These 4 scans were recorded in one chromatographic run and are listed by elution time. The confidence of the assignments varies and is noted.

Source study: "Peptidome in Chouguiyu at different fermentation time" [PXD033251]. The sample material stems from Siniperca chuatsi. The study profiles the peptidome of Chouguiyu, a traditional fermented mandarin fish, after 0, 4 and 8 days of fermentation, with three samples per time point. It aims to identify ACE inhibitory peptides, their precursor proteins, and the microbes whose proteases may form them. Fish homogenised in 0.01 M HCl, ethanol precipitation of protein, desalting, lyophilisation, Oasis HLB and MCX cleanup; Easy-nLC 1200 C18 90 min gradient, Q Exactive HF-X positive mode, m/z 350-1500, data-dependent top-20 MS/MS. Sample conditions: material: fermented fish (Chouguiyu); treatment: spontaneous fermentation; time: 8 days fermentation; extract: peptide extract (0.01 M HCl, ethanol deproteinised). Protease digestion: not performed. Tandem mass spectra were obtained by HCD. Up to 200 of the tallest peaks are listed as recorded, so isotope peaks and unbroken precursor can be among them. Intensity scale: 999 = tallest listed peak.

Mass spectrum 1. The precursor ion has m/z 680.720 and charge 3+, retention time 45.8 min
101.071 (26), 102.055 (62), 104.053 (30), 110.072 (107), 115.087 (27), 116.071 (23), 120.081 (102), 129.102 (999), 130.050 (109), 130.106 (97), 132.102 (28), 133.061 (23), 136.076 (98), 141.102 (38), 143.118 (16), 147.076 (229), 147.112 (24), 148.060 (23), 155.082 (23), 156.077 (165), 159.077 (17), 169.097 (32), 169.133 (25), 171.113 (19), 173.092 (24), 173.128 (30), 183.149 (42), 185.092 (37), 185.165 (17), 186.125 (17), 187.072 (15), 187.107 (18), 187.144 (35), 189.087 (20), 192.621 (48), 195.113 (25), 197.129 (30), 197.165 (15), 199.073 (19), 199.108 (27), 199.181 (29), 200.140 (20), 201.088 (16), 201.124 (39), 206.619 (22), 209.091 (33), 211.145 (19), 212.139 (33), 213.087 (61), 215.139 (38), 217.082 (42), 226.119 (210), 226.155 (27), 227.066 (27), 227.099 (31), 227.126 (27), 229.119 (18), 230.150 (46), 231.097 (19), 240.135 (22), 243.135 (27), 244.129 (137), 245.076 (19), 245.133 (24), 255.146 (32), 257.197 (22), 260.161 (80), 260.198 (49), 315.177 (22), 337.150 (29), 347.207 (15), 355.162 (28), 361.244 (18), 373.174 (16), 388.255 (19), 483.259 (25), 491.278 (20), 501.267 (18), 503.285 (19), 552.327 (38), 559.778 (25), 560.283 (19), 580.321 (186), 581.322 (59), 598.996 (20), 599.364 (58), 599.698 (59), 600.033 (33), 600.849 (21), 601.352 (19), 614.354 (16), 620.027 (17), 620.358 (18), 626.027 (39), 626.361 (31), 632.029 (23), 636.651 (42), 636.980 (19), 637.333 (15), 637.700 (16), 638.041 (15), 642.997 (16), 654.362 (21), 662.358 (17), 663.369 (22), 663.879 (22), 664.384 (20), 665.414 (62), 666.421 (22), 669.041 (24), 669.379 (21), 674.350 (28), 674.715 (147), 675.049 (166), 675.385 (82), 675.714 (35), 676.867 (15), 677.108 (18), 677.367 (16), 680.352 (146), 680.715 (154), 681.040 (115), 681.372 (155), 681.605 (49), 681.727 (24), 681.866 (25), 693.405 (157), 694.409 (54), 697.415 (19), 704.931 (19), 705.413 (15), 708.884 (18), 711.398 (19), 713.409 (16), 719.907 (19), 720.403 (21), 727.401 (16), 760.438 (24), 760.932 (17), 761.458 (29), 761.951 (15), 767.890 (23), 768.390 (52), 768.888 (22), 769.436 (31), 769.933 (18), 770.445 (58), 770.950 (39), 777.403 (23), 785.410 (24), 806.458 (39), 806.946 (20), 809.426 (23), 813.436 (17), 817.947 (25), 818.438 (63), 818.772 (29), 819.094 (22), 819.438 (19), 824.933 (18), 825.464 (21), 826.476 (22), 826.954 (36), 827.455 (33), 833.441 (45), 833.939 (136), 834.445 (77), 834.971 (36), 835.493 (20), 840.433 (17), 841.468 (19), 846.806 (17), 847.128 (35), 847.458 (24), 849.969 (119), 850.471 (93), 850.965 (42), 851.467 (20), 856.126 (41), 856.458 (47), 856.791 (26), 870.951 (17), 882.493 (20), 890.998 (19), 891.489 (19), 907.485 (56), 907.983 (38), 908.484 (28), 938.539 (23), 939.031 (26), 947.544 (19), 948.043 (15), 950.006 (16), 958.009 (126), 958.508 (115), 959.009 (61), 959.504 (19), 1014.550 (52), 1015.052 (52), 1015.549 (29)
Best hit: EDKKNVVRLQDLVDKLQ [0.90]
PTMs: none
Calculated mass: 2039.1375 Da
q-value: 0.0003
Measured neutral mass: 2039.138 Da
Peak identities: [(101.071, "immonium Q"), (102.055, "a1"), (130.050, "y1-NH3"), (147.076, "y1"), (217.082, "a2"), (227.066, "b2-H2O"), (243.135, "y2-NH3"), (245.076, "b2"), (260.161, "y2"), (355.162, "b3-H2O"), (373.174, "b3"), (388.255, "y3"), (483.259, "b4-H2O"), (501.267, "b4"), (503.285, "y4"), (599.364, "y15+++"), (599.698, "y15+++ 13C"), (600.033, "y15+++ 13C2"), (614.354, "y10++"), (654.362, "b11-H2O++"), (663.369, "b11++"), (663.879, "y11++"), (664.384, "y11++ 13C"), (674.715, "prec-H2O+++"), (675.049, "prec-H2O+++ 13C"), (675.385, "prec-H2O+++ 13C2"), (675.714, "prec-H2O+++ 13C3"), (697.415, "y6-H2O"), (711.398, "b12-NH3++"), (719.907, "b12++"), (720.403, "b12++ 13C"), (760.438, "b13-H2O++"), (769.436, "b13++"), (769.933, "b13++ 13C"), (770.445, "y13++"), (770.950, "y13++ 13C"), (813.436, "b7"), (817.947, "b14-H2O++"), (818.438, "b14-NH3++"), (826.954, "b14++"), (827.455, "b14++ 13C"), (882.493, "b15-NH3++"), (890.998, "b15++"), (938.539, "b16-H2O++"), (947.544, "b16++"), (948.043, "b16++ 13C")]

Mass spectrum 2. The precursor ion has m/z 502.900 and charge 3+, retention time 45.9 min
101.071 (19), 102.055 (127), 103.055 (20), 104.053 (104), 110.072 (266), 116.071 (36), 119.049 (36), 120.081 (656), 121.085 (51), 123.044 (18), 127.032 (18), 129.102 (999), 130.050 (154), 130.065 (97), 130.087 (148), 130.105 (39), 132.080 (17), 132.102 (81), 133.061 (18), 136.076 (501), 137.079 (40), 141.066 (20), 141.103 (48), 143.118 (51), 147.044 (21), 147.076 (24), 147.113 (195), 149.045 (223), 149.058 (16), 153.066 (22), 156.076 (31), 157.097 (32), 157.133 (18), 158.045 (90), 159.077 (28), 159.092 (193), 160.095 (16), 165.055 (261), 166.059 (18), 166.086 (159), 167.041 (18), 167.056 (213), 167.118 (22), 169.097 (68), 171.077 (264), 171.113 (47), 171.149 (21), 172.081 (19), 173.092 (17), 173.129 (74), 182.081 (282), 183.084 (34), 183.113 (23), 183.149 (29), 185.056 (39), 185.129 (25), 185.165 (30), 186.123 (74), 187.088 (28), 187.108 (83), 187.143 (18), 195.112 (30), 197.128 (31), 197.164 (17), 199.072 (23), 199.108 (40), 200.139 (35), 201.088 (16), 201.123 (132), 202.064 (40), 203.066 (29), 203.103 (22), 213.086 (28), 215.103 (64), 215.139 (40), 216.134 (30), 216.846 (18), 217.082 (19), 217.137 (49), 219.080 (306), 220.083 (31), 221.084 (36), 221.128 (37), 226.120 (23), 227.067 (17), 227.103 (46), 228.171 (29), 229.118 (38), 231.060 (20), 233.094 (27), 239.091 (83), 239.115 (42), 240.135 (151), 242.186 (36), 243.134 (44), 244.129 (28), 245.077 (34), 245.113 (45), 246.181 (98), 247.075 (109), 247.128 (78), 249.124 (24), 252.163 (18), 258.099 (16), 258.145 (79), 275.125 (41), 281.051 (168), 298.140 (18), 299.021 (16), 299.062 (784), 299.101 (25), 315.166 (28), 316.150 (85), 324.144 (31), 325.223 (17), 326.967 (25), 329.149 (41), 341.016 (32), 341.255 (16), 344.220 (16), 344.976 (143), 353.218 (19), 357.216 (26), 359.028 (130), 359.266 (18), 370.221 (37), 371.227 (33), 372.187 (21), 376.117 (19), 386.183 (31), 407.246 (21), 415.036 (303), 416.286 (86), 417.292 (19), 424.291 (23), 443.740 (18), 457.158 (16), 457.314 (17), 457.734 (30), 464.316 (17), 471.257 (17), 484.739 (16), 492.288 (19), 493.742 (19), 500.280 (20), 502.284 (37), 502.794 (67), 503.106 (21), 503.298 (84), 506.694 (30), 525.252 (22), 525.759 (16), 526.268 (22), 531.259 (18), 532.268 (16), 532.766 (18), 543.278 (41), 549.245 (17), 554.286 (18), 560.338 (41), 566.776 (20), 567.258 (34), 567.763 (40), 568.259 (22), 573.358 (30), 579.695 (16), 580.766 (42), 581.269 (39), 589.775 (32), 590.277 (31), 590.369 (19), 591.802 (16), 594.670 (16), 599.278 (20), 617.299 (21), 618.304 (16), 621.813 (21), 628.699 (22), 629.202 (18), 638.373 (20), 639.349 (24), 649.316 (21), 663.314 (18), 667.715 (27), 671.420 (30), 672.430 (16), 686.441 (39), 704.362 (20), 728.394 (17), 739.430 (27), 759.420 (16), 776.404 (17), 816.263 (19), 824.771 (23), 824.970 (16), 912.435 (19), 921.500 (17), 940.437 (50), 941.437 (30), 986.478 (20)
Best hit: DMEKIWHHTFY [0.55] / none of these [0.45]
Measured neutral mass: 1505.678 Da
Peak identities: [(102.055, "immonium E"), (104.053, "immonium M"), (110.072, "immonium H"), (120.081, "immonium F"), (121.085, "immonium F 13C"), (136.076, "immonium Y"), (137.079, "immonium Y 13C"), (159.092, "immonium W"), (160.095, "immonium W 13C"), (182.081, "y1"), (183.084, "y1 13C"), (219.080, "a2"), (220.083, "a2 13C"), (247.075, "b2"), (275.125, "y4-H2O++"), (329.149, "y2"), (353.218, "int EKI-H2O"), (371.227, "int EKI"), (376.117, "b3"), (386.183, "int HTF"), (549.245, "y4-H2O"), (567.258, "y4"), (568.259, "y4 13C"), (580.766, "b9-H2O++"), (581.269, "b9-H2O++ 13C"), (589.775, "b9++"), (590.277, "b9++ 13C"), (617.299, "b5"), (618.304, "b5 13C"), (621.813, "y9-H2O++"), (663.314, "b10++"), (912.435, "a7"), (940.437, "b7"), (941.437, "b7 13C")]
Likely interfering peptide: VGKADKEIEDLKIKVVDL (4+, m/z 503.80): y1 132.102, b2 157.097, y2 247.128, b5 471.257, y5 573.358, y6 686.441, b7 728.394

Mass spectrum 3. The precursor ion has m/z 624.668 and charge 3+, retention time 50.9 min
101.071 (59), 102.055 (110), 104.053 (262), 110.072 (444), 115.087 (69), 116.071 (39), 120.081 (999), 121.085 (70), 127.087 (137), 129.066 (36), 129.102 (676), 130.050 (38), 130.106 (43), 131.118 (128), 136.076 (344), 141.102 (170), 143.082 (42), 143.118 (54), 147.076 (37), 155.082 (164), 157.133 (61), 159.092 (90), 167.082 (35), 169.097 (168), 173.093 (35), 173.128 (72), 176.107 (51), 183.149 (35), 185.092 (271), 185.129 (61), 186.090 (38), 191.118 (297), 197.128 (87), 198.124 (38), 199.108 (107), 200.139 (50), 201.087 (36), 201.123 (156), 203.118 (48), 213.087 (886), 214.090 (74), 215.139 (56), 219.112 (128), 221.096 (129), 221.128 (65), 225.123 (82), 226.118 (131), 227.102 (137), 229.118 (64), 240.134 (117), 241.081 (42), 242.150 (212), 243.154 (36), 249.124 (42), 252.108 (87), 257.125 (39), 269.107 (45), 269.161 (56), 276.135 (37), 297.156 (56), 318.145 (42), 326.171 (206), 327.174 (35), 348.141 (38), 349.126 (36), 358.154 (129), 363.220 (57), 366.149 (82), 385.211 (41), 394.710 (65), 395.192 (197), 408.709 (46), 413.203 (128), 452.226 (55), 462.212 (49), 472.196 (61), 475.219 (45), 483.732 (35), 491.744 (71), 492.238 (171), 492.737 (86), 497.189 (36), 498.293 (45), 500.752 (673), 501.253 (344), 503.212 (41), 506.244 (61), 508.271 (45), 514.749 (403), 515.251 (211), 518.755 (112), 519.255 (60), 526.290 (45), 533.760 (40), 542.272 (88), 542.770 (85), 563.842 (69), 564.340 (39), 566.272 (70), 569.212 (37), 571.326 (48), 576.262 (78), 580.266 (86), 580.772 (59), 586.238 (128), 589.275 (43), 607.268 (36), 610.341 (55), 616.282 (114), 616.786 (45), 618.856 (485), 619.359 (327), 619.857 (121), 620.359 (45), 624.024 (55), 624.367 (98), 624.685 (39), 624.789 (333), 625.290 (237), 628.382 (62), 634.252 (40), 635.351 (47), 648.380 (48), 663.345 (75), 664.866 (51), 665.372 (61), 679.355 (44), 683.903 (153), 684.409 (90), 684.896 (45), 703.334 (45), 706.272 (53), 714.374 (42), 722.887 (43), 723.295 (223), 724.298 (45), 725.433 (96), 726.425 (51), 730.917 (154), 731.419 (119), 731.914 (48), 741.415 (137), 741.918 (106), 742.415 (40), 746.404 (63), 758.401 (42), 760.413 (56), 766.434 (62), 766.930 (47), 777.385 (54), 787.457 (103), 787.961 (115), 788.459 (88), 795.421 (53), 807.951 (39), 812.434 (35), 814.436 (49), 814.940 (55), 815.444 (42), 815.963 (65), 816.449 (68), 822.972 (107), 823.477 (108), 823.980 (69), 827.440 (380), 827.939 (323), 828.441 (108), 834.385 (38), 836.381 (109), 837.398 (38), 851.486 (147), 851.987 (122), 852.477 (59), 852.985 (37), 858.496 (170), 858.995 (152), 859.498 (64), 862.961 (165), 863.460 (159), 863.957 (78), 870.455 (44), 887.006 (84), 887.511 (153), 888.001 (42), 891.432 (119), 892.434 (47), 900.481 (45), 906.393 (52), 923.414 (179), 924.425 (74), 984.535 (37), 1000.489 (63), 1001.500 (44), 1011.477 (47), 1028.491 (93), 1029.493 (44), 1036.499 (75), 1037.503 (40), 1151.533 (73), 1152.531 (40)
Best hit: FAGDDAPRAVFPSIVGRP [0.90]
PTMs: none
Calculated mass: 1870.9690 Da
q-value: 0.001
Measured neutral mass: 1870.982 Da
Peak identities: [(116.071, "y1"), (120.081, "immonium F"), (121.085, "immonium F 13C"), (191.118, "a2"), (219.112, "b2"), (276.135, "b3"), (363.220, "y7++"), (491.744, "b10-H2O++"), (492.238, "b10-NH3++"), (492.737, "b10-NH3++ 13C"), (500.752, "b10++"), (501.253, "b10++ 13C"), (628.382, "y6"), (648.380, "y12++"), (683.903, "y13++"), (684.409, "y13++ 13C"), (725.433, "y7"), (741.415, "y14++"), (741.918, "y14++ 13C"), (742.415, "y14++ 13C2"), (827.440, "y16++"), (827.939, "y16++ 13C"), (828.441, "y16++ 13C2"), (862.961, "y17++"), (863.460, "y17++ 13C"), (863.957, "y17++ 13C2"), (870.455, "b17-NH3++"), (1000.489, "b10"), (1001.500, "b10 13C")]

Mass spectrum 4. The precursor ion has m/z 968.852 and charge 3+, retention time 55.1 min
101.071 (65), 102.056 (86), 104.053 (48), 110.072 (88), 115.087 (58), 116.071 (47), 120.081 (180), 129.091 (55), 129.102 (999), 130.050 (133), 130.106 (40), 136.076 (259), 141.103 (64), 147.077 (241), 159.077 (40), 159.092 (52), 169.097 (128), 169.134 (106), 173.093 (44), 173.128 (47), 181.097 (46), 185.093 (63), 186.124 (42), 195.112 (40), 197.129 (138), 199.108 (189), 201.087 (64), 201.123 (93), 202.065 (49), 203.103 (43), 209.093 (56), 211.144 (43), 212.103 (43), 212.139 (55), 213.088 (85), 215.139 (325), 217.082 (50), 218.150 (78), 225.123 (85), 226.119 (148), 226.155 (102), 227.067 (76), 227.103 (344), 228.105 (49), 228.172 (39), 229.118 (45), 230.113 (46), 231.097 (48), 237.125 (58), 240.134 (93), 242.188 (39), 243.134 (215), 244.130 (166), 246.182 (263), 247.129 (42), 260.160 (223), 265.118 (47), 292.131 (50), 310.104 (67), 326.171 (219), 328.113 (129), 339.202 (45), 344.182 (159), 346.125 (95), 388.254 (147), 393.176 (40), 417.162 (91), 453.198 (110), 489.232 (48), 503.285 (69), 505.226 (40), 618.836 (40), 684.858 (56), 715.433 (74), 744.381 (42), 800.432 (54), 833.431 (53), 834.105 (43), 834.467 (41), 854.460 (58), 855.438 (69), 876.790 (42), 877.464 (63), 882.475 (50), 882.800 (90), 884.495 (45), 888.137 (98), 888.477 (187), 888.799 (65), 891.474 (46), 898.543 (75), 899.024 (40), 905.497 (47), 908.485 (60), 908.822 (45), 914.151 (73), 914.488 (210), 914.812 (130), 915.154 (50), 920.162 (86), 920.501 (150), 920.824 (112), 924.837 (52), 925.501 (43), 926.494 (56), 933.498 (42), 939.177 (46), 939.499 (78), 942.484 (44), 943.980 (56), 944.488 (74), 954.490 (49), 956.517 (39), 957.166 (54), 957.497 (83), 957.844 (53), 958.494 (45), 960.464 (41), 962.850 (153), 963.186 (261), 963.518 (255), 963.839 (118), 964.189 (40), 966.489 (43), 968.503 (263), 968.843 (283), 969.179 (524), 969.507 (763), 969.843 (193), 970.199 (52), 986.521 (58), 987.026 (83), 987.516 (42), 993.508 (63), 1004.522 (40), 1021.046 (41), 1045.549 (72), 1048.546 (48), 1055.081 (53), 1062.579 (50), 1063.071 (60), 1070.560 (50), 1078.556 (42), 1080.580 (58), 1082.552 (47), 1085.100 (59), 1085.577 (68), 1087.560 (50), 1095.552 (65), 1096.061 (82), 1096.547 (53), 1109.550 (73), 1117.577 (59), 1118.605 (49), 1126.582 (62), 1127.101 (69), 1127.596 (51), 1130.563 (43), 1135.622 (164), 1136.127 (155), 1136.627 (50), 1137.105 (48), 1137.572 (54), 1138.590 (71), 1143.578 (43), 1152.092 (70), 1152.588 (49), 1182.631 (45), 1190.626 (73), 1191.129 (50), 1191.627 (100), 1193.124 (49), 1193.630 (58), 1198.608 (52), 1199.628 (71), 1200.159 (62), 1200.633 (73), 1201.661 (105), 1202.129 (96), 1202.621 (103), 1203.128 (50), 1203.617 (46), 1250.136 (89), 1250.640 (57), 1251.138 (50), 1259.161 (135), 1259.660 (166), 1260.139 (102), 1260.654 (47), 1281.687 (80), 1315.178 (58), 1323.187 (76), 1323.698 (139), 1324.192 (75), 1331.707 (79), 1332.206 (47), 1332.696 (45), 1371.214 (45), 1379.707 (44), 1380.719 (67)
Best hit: ELTYQTEEDKKNVVRLQDLVDKLQ [0.99]
PTMs: none
Calculated mass: 2903.5240 Da
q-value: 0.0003
Measured neutral mass: 2903.534 Da
Peak identities: [(101.071, "immonium Q"), (102.056, "a1"), (130.050, "y1-NH3"), (136.076, "immonium Y"), (147.077, "y1"), (215.139, "a2"), (225.123, "b2-H2O"), (243.134, "b2"), (260.160, "y2"), (326.171, "b3-H2O"), (344.182, "b3"), (388.254, "y3"), (393.176, "int TYQ"), (489.232, "b4-H2O"), (503.285, "y4"), (715.433, "y6"), (854.460, "y21+++"), (888.137, "y22+++"), (888.477, "y22+++ 13C"), (898.543, "y15++"), (962.850, "prec-H2O+++"), (963.186, "prec-H2O+++ 13C"), (963.518, "prec-H2O+++ 13C2"), (968.843, "prec+++"), (969.179, "prec+++ 13C"), (969.507, "prec+++ 13C2"), (969.843, "prec+++ 13C3"), (1085.100, "y18++"), (1095.552, "b18++"), (1096.061, "b18++ 13C"), (1127.101, "y19-NH3++"), (1127.596, "y19-NH3++ 13C"), (1135.622, "y19++"), (1136.127, "y19++ 13C"), (1136.627, "y19++ 13C2"), (1143.578, "b19-NH3++"), (1152.092, "b19++"), (1152.588, "b19++ 13C"), (1190.626, "y20-H2O++"), (1191.129, "y20-H2O++ 13C"), (1191.627, "y20-H2O++ 13C2"), (1193.124, "b20-NH3++"), (1193.630, "b20-NH3++ 13C"), (1250.136, "b21-H2O++"), (1250.640, "b21-H2O++ 13C"), (1251.138, "b21-H2O++ 13C2"), (1259.161, "b21++"), (1259.660, "b21++ 13C"), (1323.187, "b22++"), (1323.698, "b22++ 13C"), (1324.192, "b22++ 13C2"), (1331.707, "y22++"), (1332.206, "y22++ 13C"), (1332.696, "y22++ 13C2"), (1371.214, "b23-NH3++")]